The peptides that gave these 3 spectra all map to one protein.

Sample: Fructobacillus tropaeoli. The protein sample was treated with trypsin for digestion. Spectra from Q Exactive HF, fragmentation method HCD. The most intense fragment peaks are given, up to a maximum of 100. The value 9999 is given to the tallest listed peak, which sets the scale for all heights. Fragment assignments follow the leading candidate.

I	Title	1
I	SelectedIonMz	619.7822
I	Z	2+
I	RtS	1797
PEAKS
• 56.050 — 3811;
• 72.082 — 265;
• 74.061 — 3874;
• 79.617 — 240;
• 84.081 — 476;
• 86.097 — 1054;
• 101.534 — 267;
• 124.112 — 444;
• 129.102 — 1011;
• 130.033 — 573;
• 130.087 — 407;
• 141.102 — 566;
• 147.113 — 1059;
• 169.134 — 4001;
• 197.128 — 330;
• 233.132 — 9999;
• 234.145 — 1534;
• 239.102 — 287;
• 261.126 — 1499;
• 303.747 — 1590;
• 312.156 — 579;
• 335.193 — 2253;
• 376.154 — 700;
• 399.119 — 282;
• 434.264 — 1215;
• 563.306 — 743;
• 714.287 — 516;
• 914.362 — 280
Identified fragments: 147.113 y1; 234.145 y2; 335.193 y3; 434.264 y4; 563.306 y5; 261.126 b2; 376.154 b3; 129.102 y1-H2O; 130.087 y1-NH3; 197.128 b2-CH4SO; 312.156 b3-CH4SO; 233.132 a2; 72.082 imm. V; 74.061 imm. T; 84.081 imm. K-NH3; 86.097 imm. L/I
Match: M(ox)IDNGEEVTSK 0.99

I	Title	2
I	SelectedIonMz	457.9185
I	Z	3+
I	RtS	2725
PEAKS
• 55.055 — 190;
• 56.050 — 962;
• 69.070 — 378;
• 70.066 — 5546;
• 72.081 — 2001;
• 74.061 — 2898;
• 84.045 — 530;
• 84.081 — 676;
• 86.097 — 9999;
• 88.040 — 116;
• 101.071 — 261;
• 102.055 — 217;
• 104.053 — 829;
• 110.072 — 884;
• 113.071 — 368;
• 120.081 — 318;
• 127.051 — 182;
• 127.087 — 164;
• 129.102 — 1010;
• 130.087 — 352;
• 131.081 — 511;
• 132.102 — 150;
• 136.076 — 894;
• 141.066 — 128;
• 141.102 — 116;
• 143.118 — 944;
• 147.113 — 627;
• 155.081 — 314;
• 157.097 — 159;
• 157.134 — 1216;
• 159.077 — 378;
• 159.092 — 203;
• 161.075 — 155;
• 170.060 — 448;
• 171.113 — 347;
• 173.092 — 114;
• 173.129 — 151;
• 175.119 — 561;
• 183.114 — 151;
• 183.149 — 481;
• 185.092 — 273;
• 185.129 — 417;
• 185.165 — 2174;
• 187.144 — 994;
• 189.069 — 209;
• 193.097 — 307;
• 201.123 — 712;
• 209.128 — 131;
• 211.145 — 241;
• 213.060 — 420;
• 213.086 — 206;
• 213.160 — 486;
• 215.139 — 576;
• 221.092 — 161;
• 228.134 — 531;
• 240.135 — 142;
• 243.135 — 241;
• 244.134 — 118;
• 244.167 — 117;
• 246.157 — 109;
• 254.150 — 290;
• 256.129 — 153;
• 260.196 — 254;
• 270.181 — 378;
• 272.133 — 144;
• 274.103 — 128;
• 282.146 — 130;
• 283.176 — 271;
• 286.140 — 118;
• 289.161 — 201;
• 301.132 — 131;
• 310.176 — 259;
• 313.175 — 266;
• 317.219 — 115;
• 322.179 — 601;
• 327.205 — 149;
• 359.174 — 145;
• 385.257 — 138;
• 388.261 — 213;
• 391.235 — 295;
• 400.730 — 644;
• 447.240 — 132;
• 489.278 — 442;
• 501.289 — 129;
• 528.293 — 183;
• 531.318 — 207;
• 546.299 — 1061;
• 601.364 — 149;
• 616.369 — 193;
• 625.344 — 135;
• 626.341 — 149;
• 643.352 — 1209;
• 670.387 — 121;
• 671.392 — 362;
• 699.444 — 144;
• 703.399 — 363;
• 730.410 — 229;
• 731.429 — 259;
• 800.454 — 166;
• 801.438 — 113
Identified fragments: 175.119 y1; 289.161 y2; 489.278 y4; 546.299 y5; 643.352 y6; 322.179 y6(2+); 213.160 b2; 270.181 b3; 272.133 y2-NH3; 528.293 y5-H2O; 625.344 y6-H2O; 313.175 y6-H2O(2+); 185.165 a2; 127.087 int(PG-CO); 131.081 int(GT-CO); 141.066 int(GT-H2O); 143.118 int(IG-CO); 155.081 int(PG); 159.077 int(GT); 161.075 int(GM-CO); 171.113 int(IG); 173.129 int(TV-CO); 183.114 int(TV-H2O); 189.069 int(GM); 201.123 int(TV); 228.134 int(GIG); 256.129 int(GTP); 359.174 int(GIGM); 70.066 imm. P; 72.081 imm. V; 74.061 imm. T; 86.097 imm. L/I; 104.053 imm. M
Match: VIGIGMGTPGTVNR 0.99

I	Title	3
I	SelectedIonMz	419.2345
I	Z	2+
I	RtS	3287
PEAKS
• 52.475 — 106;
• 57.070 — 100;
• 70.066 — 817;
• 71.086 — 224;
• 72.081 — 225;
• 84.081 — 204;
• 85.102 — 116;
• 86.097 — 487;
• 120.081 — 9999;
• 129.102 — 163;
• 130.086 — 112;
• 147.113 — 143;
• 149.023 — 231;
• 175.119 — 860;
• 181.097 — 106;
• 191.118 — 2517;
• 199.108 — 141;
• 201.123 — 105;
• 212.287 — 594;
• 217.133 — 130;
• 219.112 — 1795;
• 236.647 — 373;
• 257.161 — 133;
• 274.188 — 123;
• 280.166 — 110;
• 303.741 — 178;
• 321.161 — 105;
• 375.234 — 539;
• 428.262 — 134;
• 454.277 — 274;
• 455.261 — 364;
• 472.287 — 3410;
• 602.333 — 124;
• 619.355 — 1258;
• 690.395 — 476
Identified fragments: 175.119 y1; 274.188 y2; 375.234 y3; 472.287 y4; 236.647 y4(2+); 619.355 y5; 690.395 y6; 219.112 b2; 257.161 y2-NH3; 454.277 y4-H2O; 455.261 y4-NH3; 602.333 y5-NH3; 191.118 a2; 181.097 int(PT-H2O); 199.108 int(PT); 201.123 int(TV); 70.066 imm. P; 72.081 imm. V; 120.081 imm. F
Match: FAFPTVR 0.99

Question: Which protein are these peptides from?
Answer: Glucokinase (FTRO_0030260, A0A3F3H0D9).

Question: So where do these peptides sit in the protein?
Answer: VIGIGMGTPGTVNR (66-79), MIDNGEEVTSK (214-224), FAFPTVR (288-294).

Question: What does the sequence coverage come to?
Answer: Of the 326 residues in the protein, the peptides cover 32, or 10%.